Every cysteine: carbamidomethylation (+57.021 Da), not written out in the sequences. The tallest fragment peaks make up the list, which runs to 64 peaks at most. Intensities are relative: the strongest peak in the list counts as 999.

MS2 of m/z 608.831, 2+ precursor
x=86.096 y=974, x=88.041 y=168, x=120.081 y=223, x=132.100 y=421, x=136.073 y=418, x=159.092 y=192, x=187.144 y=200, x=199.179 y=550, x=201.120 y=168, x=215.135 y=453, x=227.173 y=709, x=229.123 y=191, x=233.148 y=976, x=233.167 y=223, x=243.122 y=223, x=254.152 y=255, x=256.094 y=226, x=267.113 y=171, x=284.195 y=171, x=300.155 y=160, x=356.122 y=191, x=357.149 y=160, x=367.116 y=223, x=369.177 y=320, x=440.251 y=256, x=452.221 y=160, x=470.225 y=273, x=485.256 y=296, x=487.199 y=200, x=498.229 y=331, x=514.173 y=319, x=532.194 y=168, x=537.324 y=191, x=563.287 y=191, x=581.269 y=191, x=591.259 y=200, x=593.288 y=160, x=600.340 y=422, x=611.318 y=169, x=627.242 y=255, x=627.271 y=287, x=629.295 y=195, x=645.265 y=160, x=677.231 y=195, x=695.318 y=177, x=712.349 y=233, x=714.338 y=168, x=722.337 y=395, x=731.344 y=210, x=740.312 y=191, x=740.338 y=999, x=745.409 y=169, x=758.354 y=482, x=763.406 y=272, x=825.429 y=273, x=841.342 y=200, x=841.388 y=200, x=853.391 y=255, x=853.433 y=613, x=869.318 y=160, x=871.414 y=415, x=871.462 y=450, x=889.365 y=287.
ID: LLEEDGTIITL - 0.99
Modifications: none | Theoretical neutral mass: 1215.6598 Da | Bonds covered: 5 of 10 | Source protein: Partitioning defective 6 homolog beta (PARD6B, Q9BYG5) | Organism: Homo sapiens | Residues whose order the peaks leave open: D5-T7
What each peak is:
740.338	b7-H2O
233.148	y2
86.096	immonium L/I
227.173	b2
853.433	b8-H2O
199.179	a2
758.354	b7
215.135	y2-H2O
132.100	y1
485.256	b4
487.199	internal LEED

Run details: This one is from Homo sapiens. Conditions of this sample: material: induced pluripotent stem cells; strain: 32R1-P32. Enzyme: trypsin. Data acquired on TripleTOF 5600.